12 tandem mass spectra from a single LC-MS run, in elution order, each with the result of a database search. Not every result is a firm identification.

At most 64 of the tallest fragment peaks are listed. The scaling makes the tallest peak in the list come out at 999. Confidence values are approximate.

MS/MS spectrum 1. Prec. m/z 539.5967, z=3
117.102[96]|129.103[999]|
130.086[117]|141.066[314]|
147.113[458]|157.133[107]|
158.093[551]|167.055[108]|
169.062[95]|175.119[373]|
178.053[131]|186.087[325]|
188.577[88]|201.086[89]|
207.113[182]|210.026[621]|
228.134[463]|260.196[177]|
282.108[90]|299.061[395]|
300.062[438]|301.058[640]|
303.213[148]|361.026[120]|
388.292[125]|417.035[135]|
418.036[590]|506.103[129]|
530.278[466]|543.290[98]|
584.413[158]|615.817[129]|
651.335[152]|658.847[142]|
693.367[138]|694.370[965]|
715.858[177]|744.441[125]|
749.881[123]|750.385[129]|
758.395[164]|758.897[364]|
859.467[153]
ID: NAEAAGNEDC[Carbamidomethyl]PVKIK picked at isotope +1
Est. probability: 99%
Explained intensity: 32%
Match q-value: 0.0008
Observed mass: 1615.768 Da (M+1 peak)
Labelled peaks:
129.103	y1-H2O
130.086	y1-NH3
147.113	y1
158.093	a2
169.062	b2-NH3
186.087	b2
260.196	y2
388.292	y3
584.413	y5
615.817	y11^2
651.335	y12^2
715.858	y13^2
744.441	y6
859.467	y7

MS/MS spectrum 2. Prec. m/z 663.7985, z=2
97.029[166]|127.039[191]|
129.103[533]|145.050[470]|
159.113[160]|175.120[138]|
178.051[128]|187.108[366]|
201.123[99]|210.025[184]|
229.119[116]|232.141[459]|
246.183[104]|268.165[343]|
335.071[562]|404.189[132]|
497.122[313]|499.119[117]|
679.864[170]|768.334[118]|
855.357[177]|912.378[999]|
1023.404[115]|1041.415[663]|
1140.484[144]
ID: VSVEGSNSYGN[Deamidated]GR
Est. probability: 99%
Explained intensity: 58%
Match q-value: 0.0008
Observed mass: 1325.582 Da
Labelled peaks:
159.113	a2
175.120	y1
187.108	b2
201.123	int. VE-CO
229.119	int. VE
232.141	y2
268.165	b3-H2O
404.189	y4
768.334	y7
855.357	y8
912.378	y9
1023.404	y10-H2O
1041.415	y10
1140.484	y11

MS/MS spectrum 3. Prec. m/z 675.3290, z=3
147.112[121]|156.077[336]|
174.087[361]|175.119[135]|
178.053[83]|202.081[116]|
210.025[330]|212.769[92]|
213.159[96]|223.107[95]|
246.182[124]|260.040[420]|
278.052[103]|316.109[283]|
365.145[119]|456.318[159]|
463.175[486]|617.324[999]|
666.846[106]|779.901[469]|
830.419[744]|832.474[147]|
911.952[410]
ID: NSYTC[Carbamidomethyl]EATHKTSTSPIVK
Est. probability: 90%
Explained intensity: 45%
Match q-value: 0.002
Observed mass: 2022.965 Da
Labelled peaks:
147.112	y1
174.087	a2
202.081	b2
213.159	int. IV
246.182	y2
365.145	b3
456.318	y4
779.901	y14^2
830.419	y15^2
832.474	y8
911.952	y16^2

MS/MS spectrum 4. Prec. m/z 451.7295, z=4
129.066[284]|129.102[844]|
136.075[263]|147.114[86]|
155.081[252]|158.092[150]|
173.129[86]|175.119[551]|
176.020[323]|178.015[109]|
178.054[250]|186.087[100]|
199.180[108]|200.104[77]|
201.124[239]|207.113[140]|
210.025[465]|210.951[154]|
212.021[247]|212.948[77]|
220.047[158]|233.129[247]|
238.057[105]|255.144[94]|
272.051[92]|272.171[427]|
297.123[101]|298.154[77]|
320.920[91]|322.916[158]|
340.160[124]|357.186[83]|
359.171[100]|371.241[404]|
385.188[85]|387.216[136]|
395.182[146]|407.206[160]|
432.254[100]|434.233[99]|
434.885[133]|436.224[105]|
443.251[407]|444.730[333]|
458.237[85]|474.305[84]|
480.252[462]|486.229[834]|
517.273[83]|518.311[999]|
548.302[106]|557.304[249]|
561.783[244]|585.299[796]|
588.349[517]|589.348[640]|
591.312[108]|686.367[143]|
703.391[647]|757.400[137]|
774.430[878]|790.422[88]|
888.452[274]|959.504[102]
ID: AREEVPYAN[Deamidated]GNGLKER
Est. probability: 95%
Explained intensity: 30%
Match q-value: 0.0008
Species: Arabidopsis thaliana
Observed mass: 1802.889 Da
Labelled peaks:
136.075	Imm-Y
158.092	y1-NH3
175.119	y1
340.160	b3-NH3
357.186	b3
387.216	y7^2
407.206	y11^3
432.254	y3
444.730	y8^2
458.237	a4
480.252	y9^2
486.229	b4
557.304	a5
561.783	y10^2
585.299	b5
888.452	y8

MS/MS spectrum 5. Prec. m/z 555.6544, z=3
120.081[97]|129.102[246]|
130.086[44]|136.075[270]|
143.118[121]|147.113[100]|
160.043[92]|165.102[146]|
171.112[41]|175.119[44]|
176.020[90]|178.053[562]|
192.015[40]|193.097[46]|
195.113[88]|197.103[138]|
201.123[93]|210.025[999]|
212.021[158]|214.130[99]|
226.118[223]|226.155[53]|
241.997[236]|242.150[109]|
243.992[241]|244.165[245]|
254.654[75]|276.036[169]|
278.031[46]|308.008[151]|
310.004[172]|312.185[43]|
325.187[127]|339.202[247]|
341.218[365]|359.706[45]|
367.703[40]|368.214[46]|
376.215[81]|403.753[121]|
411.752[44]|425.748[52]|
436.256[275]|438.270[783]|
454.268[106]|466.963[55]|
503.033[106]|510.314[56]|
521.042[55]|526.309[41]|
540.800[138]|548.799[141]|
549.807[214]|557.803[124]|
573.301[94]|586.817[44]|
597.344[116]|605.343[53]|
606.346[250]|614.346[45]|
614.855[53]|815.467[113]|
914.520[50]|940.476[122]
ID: GRPKAP[Oxidation]QVYTIPPPK
Est. probability: 35%
Not ruled out: GRP[Oxidation]KAPQVYTIPPPK [35%]
Too few site-determining ions to place the modification firmly.
Observed mass: 1663.941 Da
Labelled peaks, assuming the first:
129.102	y1-H2O
130.086	y1-NH3
136.075	Imm-Y
147.113	y1
171.112	y3^2
197.103	b2-NH3
214.130	b2
226.155	y2-H2O
244.165	y2
312.185	b6^2
341.218	y3
367.703	b7-NH3^2
376.215	b7^2
425.748	b8^2
438.270	y4
510.314	b5
548.799	b10-H2O^2
557.803	b10^2
614.346	b11^2
815.467	y7

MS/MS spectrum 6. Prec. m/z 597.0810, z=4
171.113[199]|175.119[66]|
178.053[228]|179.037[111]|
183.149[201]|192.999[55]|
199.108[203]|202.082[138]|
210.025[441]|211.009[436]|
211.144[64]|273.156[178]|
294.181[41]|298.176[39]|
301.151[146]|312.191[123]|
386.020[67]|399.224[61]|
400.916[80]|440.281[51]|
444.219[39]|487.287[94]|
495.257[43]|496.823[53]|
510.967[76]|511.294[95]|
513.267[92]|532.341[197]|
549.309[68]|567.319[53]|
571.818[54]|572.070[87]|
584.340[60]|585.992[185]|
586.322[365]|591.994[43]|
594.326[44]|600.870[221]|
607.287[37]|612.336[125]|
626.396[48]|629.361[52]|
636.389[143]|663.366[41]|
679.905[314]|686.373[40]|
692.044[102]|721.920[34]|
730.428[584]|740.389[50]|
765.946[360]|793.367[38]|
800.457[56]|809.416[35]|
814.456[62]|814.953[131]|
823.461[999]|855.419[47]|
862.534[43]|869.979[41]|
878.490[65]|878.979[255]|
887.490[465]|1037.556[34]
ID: TPISGGVQN[Deamidated]ATSAHALPRPALAVR
Est. probability: 99%
Explained intensity: 71%
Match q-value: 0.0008
Observed mass: 2384.295 Da
Labelled peaks:
171.113	a2
175.119	y1
183.149	int. PI-CO
199.108	b2
202.082	int. SGG
211.144	int. PI
294.181	b3-H2O
298.176	int. PIS
301.151	int. SGGV
312.191	b3
399.224	b4
400.916	y11^3
440.281	y8^2
487.287	y14^3
495.257	b6-H2O
496.823	y9^2
510.967	y15^3
513.267	b6
532.341	y10^2
549.309	y16^3
571.818	y23^4
572.070	y23^4 13C
584.340	a7
591.994	y17^3
594.326	b7-H2O
600.870	y11^2
612.336	b7
626.396	y6
636.389	y12^2
679.905	y13^2
692.044	y21^3
721.920	y14-NH3^2
730.428	y14^2
740.389	b8
765.946	y15^2
814.456	y16-H2O^2
814.953	y16-NH3^2
823.461	y16^2
855.419	b9
862.534	y8-NH3
878.490	y17-H2O^2
878.979	y17-NH3^2
887.490	y17^2
1037.556	y21^2

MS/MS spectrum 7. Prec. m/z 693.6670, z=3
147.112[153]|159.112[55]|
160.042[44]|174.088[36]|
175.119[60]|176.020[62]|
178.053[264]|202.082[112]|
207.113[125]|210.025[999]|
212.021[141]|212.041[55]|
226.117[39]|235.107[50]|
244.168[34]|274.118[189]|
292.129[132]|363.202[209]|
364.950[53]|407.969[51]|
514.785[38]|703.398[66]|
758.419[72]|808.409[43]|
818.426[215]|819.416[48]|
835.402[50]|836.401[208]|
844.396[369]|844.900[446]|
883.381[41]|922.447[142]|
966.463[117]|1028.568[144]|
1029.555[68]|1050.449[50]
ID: NSEAQYKN[Deamidated]DPLDSENLLK
Est. probability: 35%
Not ruled out: NSEAQYKNDPLDSENLLK picked at isotope +1 [25%]; NSEAQ[Deamidated]YKNDPLDSENLLK [10%]
A deamidated peptide is hard to tell from a heavier isotope of the unmodified one.
Observed mass: 2077.979 Da
Labelled peaks, assuming the first:
147.112	y1
174.088	a2
202.082	b2
244.168	y4^2
514.785	y9^2
703.398	y6
818.426	y7
1028.568	y9

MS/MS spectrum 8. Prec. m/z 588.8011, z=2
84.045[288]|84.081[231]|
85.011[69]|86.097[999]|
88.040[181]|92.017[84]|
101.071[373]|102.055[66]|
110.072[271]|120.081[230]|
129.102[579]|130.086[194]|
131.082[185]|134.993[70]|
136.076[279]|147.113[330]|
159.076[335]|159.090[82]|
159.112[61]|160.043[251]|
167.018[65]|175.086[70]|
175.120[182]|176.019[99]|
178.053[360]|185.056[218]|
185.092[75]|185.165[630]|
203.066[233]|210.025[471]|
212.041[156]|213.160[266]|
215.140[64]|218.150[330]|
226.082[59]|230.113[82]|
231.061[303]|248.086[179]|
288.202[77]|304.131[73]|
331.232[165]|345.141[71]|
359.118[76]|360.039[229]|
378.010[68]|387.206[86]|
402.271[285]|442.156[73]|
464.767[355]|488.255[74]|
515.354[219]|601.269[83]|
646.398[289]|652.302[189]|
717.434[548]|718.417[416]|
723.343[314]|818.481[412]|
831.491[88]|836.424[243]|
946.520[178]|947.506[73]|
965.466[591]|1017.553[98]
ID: DDQTAMLALAK
Est. probability: 99%
Explained intensity: 47%
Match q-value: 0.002
Observed mass: 1175.588 Da
Labelled peaks:
84.045	Imm-Q-NH3
84.081	Imm-K-NH3
86.097	Imm-L/I
88.040	a1
101.071	Imm-Q
129.102	y1-H2O
130.086	y1-NH3
147.113	y1
203.066	a2
218.150	y2
231.061	b2
304.131	int. TAM
331.232	y3
345.141	int. DQT
359.118	b3
387.206	int. AMLA
402.271	y4
442.156	b4-H2O
464.767	y9-H2O^2
515.354	y5
646.398	y6
717.434	y7
818.481	y8

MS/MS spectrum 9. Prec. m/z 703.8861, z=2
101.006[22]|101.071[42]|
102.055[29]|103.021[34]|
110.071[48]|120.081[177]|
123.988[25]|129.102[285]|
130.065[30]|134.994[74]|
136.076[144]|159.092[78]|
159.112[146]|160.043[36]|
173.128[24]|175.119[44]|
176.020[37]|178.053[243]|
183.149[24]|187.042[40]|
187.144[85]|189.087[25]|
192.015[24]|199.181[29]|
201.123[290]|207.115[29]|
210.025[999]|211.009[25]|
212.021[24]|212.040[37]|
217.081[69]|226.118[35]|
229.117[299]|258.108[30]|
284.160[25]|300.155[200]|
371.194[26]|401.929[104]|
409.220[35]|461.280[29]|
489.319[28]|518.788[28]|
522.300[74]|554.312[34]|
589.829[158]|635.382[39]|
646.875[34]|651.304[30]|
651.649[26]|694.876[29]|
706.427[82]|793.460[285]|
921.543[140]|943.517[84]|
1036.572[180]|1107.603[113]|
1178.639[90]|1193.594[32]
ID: DLAADKSALLSFR
Est. probability: 99%
Explained intensity: 43%
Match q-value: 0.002
Observed mass: 1405.758 Da
Labelled peaks:
120.081	Imm-F
175.119	y1
201.123	a2
229.117	b2
258.108	int. AAD
300.155	b3
371.194	b4
409.220	y3
461.280	y8^2
518.788	y9^2
522.300	y4
554.312	y10^2
589.829	y11^2
635.382	y5
694.876	parent-H2O^2
706.427	y6
793.460	y7
921.543	y8
1036.572	y9
1107.603	y10
1178.639	y11

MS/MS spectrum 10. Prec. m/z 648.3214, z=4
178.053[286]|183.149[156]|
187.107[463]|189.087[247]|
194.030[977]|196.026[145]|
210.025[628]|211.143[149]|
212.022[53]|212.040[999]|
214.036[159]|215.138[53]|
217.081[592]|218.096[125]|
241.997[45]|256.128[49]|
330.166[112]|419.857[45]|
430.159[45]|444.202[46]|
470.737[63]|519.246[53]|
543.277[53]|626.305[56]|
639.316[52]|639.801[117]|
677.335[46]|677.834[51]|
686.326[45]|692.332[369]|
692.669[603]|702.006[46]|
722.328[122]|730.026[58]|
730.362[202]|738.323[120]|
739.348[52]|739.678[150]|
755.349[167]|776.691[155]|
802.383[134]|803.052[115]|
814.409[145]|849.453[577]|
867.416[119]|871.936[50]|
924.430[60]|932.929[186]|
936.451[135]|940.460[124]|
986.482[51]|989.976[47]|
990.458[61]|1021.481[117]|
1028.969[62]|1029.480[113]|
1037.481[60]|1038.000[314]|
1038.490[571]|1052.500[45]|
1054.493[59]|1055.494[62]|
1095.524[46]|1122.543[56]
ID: no peptide assigned
Observed mass: 2589.256 Da

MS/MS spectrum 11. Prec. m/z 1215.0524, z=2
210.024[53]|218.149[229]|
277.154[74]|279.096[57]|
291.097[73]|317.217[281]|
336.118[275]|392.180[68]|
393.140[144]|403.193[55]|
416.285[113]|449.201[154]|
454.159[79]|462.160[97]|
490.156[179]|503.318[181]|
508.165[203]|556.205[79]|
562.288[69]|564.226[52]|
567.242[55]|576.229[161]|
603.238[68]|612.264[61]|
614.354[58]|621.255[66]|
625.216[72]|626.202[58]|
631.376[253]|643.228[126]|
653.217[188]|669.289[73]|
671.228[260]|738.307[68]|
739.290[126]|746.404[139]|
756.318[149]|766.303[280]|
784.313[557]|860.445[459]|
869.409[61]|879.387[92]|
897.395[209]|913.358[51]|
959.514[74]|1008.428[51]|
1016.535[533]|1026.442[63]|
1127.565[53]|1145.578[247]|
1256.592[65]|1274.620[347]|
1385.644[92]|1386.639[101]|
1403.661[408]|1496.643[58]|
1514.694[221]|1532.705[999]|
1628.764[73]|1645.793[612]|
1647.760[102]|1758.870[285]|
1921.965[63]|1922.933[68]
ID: N[Deamidated]GYGDYLIEEEEGVNDQSVVAK
Est. probability: 99%
Explained intensity: 82%
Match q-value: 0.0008
Observed mass: 2428.090 Da
Labelled peaks:
218.149	y2
277.154	int. YL
279.096	int. DY
317.217	y3
336.118	b3
392.180	int. DYL
393.140	b4
416.285	y4
449.201	int. GDYL
490.156	b5-H2O
503.318	y5
508.165	b5
614.354	y6-NH3
631.376	y6
653.217	b6-H2O
671.228	b6
746.404	y7
756.318	a7
766.303	b7-H2O
784.313	b7
860.445	y8
879.387	b8-H2O
897.395	b8
959.514	y9
1008.428	b9-H2O
1016.535	y10
1026.442	b9
1127.565	y11-H2O
1145.578	y11
1274.620	y12
1385.644	y13-H2O
1386.639	y13-NH3
1403.661	y13
1514.694	y14-H2O
1532.705	y14
1628.764	y15-NH3
1645.793	y15
1758.870	y16

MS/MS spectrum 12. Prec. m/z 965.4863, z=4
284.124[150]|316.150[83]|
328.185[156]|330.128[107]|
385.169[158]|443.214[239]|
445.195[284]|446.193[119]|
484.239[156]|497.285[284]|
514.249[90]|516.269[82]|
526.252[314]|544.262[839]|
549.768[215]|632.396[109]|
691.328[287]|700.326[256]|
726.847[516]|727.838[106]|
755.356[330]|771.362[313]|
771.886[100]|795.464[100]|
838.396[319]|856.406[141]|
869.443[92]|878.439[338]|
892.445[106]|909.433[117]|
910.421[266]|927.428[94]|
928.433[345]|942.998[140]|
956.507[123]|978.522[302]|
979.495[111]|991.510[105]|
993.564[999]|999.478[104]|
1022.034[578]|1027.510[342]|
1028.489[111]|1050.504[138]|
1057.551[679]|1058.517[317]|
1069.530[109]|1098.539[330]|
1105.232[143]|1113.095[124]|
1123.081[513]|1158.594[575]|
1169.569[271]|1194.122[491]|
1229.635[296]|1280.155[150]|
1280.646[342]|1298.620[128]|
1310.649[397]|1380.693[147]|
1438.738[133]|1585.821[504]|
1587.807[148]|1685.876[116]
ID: IDVDTPGTEVAAETAAAMASASLVFKDSDPTYSATLLK picked at isotope +2
Est. probability: 99%
Explained intensity: 65%
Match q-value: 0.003
Observed mass: 3857.916 Da (M+2 peak)
Labelled peaks:
316.150	int. VDT
328.185	b3
330.128	int. DVD
443.214	b4
446.193	int. KDSD
484.239	int. PGTEV
497.285	y9^2
516.269	a5
526.252	b5-H2O
544.262	b5
632.396	y6
795.464	y7
910.421	b9-H2O
928.433	b9
942.998	y17^2
978.522	y18^2
993.564	y9
1022.034	y19^2
1027.510	b10
1057.551	y20^2
1098.539	b11
1105.232	y33^3
1123.081	y21^2
1158.594	y22^2
1169.569	b12
1194.122	y23^2
1229.635	y24^2
1280.155	y25^2
1280.646	y25^2 13C
1298.620	b13
1310.649	y12
1438.738	y13
1585.821	y14

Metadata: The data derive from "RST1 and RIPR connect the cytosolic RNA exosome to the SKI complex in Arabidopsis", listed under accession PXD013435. The biological source of the sample is Arabidopsis thaliana. Flower buds lysed in Tris/NaCl/Triton buffer; anti-GFP (or anti-HA control) magnetic microbead IP on MACS columns; on-bead elution, trypsin digestion; nanoLC-MS/MS on EASY-nLC 1000 with Q Exactive Plus. Experimental condition: strain: Col-0; material: flower buds. Proteins were digested with trypsin.